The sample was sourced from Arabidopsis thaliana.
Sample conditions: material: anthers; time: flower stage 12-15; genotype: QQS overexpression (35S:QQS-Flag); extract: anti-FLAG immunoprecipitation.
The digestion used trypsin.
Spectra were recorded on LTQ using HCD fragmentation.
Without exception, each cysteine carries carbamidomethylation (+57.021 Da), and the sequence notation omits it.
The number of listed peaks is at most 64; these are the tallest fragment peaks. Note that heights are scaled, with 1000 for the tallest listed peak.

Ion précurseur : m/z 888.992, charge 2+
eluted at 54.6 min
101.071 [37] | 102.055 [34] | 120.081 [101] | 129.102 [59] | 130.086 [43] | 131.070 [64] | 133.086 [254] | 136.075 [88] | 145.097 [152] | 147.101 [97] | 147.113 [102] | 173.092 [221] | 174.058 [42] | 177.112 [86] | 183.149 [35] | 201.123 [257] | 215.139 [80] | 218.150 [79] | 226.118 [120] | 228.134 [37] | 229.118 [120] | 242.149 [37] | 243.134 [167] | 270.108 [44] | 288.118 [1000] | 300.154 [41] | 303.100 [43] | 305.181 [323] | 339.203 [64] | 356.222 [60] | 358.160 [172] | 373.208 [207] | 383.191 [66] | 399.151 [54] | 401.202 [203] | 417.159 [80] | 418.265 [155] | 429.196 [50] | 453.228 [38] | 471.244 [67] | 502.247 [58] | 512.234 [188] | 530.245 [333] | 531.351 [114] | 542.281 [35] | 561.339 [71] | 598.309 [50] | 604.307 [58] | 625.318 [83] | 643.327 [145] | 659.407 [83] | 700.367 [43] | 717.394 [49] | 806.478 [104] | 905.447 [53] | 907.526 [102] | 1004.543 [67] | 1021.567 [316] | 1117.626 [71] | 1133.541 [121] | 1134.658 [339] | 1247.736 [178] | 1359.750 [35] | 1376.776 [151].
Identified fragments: 147.113 [y1 +K]; 218.150 [y2 +A]; 305.181 [y3 +S]; 418.265 [y4 +L]; 531.351 [y5 +L]; 659.407 [y6 +Q]; 806.478 [y7 +F]; 907.526 [y8 +T]; 1021.567 [y9 +N]; 1134.658 [y10 +L]; 1247.736 [y11 +I]; 1376.776 [y12 +E]; 173.092 [b2 +TA]; 288.118 [b3 +D]; 401.202 [b4 +I]; 530.245 [b5 +E]; 643.327 [b6 +I]; 129.102 [y1-H2O]; 130.086 [y1-NH3]; 201.123 [y2-NH3]; 1004.543 [y9-NH3]; 1117.626 [y10-NH3]; 1359.750 [y12-NH3]; 270.108 [b3-H2O]; 383.191 [b4-H2O]; 512.234 [b5-H2O]; 625.318 [b6-H2O]; 145.097 [a2]; 373.208 [a4]; 502.247 [a5]; 215.139 [IE-CO internal]; 228.134 [LN internal]; 229.118 [DI internal]; 242.149 [QL internal]; 243.134 [IE internal]; 300.154 [ADI internal]; 358.160 [DIE internal]; 429.196 [ADIE internal]; 471.244 [DIEI internal]; 101.071 [imm. Q]; 102.055 [imm. E]; 120.081 [imm. F]
Best match: TADIEILNTFQLLSAK
How sure: 0.99
Modifications: none
Molecular formula: C80H133N19O26
Calculated monoisotopic mass: 1775.9669 Da
Bonds covered: 14 of 15
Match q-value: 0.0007
Protein: Obg-like ATPase 1 (YchF1, Q9SA73)
Residues: 208-223
Protein's organism: Arabidopsis thaliana
Measured neutral mass: 1775.969 Da
Order taken from the database: T1-A2